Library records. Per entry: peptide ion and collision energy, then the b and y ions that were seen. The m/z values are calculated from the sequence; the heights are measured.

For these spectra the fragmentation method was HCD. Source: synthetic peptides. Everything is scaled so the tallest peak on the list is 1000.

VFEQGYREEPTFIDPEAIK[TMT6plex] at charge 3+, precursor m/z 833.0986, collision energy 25
247.144 100 b2
376.187 100 b3
376.276 430 y1
393.750 910 y5 2+
451.263 150 y6 2+
489.360 290 y2
560.397 260 y3
668.812 100 b11 2+
680.390 70 y10 2+
689.440 110 y4
742.346 130 b12 2+
786.492 1000 y5
856.402 110 b14 2+
880.431 40 b7
901.519 490 y6
997.525 60 y15 2+
1009.474 60 b8
1126.076 40 y17 2+
1138.516 260 b9
1336.617 110 b11
1483.685 110 b12
1596.769 90 b13
1711.796 190 b14

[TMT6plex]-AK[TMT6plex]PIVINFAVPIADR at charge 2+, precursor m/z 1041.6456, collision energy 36
175.119 1000 y1
301.207 220 b1
571.320 480 y5
597.902 330 b7 2+
658.465 900 b2
670.388 100 y6
671.437 380 b8 2+
706.955 500 b9 2+
741.425 150 y7
756.489 250 b10 2+
868.602 200 b4
891.546 120 y14 2+
967.670 180 b5
1002.537 160 y9
1080.755 100 b6
1115.621 180 y10
1341.866 100 b8
1412.903 170 b9
1424.826 470 y13

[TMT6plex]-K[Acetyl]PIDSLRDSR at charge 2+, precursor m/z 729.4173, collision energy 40
175.119 300 y1
262.151 1000 y2
367.201 40 y6 2+
377.178 120 y3
400.276 990 b1
497.328 50 b2
598.845 70 b8 2+
610.413 80 b3
642.361 110 b9 2+
725.440 340 b4
733.395 140 y6
812.472 120 b5
1058.559 120 y9
1196.684 60 b8

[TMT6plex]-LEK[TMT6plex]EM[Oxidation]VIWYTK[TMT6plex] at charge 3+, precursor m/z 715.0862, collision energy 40
343.254 263 b1
376.276 727 y1
415.281 111 b3 2+
472.297 263 b2
477.323 879 y2
479.802 939 b4 2+
553.320 424 b5 2+
602.854 232 b6 2+
640.387 919 y3
659.396 141 b7 2+
752.436 40 b8 2+
826.466 1000 y4
829.555 51 b3
939.550 364 y5
958.597 222 b4
1038.619 121 y6
1105.633 30 b5
1204.701 51 b6
1767.976 61 b10